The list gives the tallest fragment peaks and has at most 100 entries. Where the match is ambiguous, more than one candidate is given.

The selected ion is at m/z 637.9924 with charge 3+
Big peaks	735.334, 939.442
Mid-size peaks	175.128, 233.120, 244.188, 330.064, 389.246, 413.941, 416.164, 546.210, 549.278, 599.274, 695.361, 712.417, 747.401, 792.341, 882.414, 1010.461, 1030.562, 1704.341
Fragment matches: 389.246 y3, 549.278 y4, 735.334 y6, 882.414 y7, 939.442 y8, 1010.461 y9, 1030.562 b11, 712.417 b7-H2O
Putative IDs:
#1 M(ox)IVLVTGATAGFGEC(cam)ITR: strong
Mods: oxidation on M1 and carbamidomethylation on C15
Elemental formula: C82H138N22O26S2
Mass error: -2.1 ppm
Share of listed intensity explained: 55%
Backbone bonds with an ion: 6 of 17
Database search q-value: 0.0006
Species: Escherichia coli
Measured neutral mass: 1910.955 Da

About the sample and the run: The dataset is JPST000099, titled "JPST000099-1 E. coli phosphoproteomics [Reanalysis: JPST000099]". Species sampled: Escherichia coli. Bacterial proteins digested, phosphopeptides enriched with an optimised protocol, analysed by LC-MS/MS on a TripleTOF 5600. Recorded for this sample: extract: phosphopeptide enrichment. Cleavage enzyme: trypsin. The mass spectrometer used for acquisition was TripleTOF 5600.